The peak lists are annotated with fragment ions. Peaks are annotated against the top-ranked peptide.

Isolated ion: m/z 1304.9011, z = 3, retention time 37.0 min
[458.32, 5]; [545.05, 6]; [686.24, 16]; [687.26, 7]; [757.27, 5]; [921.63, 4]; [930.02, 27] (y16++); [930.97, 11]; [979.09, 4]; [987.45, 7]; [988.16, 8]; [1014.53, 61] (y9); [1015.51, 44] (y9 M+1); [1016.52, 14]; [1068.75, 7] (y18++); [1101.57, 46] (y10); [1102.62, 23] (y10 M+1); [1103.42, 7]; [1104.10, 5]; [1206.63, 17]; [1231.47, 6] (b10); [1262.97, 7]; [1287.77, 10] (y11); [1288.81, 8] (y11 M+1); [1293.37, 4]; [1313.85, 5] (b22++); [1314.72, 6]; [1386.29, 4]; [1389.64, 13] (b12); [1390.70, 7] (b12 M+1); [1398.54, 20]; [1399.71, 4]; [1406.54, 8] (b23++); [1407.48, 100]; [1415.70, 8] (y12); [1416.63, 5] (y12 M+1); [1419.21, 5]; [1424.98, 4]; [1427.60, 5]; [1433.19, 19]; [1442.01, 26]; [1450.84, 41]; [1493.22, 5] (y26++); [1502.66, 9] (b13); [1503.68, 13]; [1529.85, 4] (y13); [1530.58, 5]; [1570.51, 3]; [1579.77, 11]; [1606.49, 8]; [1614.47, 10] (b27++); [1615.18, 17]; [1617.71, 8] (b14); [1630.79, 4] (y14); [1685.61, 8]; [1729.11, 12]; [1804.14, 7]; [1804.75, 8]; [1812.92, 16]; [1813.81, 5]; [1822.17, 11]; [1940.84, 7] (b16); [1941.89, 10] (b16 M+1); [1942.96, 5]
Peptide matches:
  [TMT6plex]-NNSPDGNTDSSALDC[Carbamidomethyl]YNPMTNQWSPC[Carbamidomethyl]APMSVPR 99%
Mass error: +0.1 ppm | Explained intensity: 41% | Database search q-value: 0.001 | Precursor neutral mass: 3911.681 Da | Residues the ladder does not order: N1-N7, T8-S10, S11-A12, P18-M19, P25-A27, P28-R33

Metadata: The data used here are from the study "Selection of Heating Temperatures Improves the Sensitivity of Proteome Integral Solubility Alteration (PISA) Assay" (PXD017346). Taxon: Homo sapiens. The study evaluates how the choice of heating temperatures affects the sensitivity of the proteome integral solubility alteration (PISA) thermal shift assay. Human cell line lysate was treated with a ligand (here 10 mM NAD) or control, heated at selected temperatures (52 and 54 °C), and the soluble fractions were compared by TMT-based quantitative proteomics. Sample details: material: cell line lysate. The enzyme used for digestion was trypsin. Mass spectrometer Orbitrap Fusion, fragmentation CID. Low-resolution MS/MS; allow 0.5 m/z on fragment masses.